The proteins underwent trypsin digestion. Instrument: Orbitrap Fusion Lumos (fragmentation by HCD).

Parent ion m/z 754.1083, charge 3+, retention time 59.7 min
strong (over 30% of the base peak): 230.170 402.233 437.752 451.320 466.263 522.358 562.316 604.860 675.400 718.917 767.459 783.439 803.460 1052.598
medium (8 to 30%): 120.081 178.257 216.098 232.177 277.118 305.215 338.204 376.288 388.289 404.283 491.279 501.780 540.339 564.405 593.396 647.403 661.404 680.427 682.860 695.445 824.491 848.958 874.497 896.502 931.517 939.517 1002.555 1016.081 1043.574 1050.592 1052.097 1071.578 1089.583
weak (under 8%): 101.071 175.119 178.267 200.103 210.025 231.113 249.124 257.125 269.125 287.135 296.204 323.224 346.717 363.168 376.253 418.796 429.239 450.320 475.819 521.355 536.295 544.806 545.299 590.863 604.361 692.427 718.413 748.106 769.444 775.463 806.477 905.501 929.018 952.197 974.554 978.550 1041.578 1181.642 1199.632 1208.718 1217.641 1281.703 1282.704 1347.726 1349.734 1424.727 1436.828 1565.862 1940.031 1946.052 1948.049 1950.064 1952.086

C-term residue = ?
K = lysine.

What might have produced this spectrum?
[TMTpro]-VK[TMTpro]NEEIDEMIK[TMTpro], probability 0.99

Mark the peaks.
[(305.215, "tag ion"), (376.288, "a1"), (404.283, "b1"), (418.796, "b2 2+"), (451.320, "y1"), (475.819, "b3 2+"), (540.339, "b4 2+"), (564.405, "y2"), (604.860, "b5 2+"), (661.404, "b6 2+"), (695.445, "y3"), (718.917, "b7 2+"), (748.106, "parent-H2O 3+"), (783.439, "b8 2+"), (806.477, "y4-H2O"), (824.491, "y4"), (848.958, "b9 2+"), (896.502, "b10-H2O 2+"), (905.501, "b10 2+"), (929.018, "y10 2+"), (939.517, "y5"), (1052.598, "y6"), (1181.642, "y7"), (1208.718, "b5"), (1424.727, "y9"), (1436.828, "b7"), (1565.862, "b8")]

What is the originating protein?
Myosin regulatory light chain 2, ventricular/cardiac muscle isoform (Myl2, P51667), residues 61 to 71.